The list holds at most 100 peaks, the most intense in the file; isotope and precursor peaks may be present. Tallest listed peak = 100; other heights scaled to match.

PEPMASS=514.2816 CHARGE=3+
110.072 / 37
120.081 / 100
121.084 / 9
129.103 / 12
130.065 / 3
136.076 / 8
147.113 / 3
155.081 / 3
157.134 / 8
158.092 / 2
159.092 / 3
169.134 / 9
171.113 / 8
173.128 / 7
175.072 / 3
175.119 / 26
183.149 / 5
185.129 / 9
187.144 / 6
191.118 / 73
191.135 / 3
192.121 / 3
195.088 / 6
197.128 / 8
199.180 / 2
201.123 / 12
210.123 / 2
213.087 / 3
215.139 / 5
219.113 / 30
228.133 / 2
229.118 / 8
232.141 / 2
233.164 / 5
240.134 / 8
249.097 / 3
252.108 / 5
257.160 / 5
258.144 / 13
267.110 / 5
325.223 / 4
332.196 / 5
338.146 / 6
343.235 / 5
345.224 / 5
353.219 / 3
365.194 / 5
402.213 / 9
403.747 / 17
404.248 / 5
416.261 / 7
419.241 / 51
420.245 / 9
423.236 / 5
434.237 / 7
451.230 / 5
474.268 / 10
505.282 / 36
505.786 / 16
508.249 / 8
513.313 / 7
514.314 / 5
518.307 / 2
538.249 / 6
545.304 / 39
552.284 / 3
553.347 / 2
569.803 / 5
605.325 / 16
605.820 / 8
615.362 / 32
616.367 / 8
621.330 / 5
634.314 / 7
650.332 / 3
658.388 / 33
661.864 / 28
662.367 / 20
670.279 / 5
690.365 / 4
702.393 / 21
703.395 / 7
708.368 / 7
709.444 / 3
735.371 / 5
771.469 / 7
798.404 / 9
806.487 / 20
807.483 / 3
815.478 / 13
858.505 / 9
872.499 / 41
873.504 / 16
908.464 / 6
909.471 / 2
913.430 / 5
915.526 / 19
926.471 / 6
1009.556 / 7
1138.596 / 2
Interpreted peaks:
| m/z | ion |
|---|---|
| 110.072 | imm H |
| 120.081 | imm F |
| 121.084 | imm F iso1 |
| 157.134 | internal LA-CO |
| 158.092 | y1-NH3+ |
| 169.134 | internal PV-CO |
| 171.113 | internal GL |
| 173.128 | internal LS-CO |
| 175.119 | y1+ |
| 185.129 | internal LA |
| 191.118 | a2+ |
| 192.121 | a2+ iso1 |
| 195.088 | internal HG |
| 197.128 | internal PV |
| 201.123 | internal LS |
| 210.123 | y3++ |
| 219.113 | b2+ |
| 240.134 | internal GLS-H2O |
| 249.097 | internal EH-H2O |
| 258.144 | internal GLS |
| 267.110 | internal EH |
| 332.196 | b3+ |
| 338.146 | internal AEH |
| 402.213 | y3-NH3+ |
| 419.241 | y3+ |
| 420.245 | y3+ iso1 |
| 451.230 | internal LAEH |
| 505.282 | y9++ |
| 505.786 | y9++ iso1 |
| 518.307 | y4+ |
| 569.803 | y10++ |
| 605.325 | y11++ |
| 615.362 | y5+ |
| 616.367 | y5+ iso1 |
| 661.864 | y12++ |
| 662.367 | y12++ iso1 |
| 702.393 | y6+ |
| 703.395 | y6+ iso1 |
| 815.478 | y7+ |
| 872.499 | y8+ |
| 873.504 | y8+ iso1 |
| 908.464 | b9-H2O+ |
| 909.471 | b9-H2O+ iso1 |
| 926.471 | b9+ |
| 1009.556 | y9+ |
| 1138.596 | y10+ |
Possible sequences: {"AFLAEHGLSPVPFR": "near certain"}
Mods: none; Chemical formula: C73H109N19O18; Theoretical neutral mass: 1539.8198 Da; Precursor error: +2.1 ppm; Matched intensity: 66%; From protein: ATP-dependent carboxylate-amine ligase domain protein, ATP-grasp (Pden_3552, A1B7X8); Residues: 110-123; Organism: Paracoccus denitrificans; Residues the ladder does not order: A1-F2, P12-F13

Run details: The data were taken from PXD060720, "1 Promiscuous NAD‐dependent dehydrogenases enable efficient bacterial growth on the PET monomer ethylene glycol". In terms of species, the sample is from Paracoccus denitrificans SD1. Conditions of this sample: material: cells. Peptides were generated by digestion with trypsin. Data were collected with HCD fragmentation on Orbitrap Exploris 480.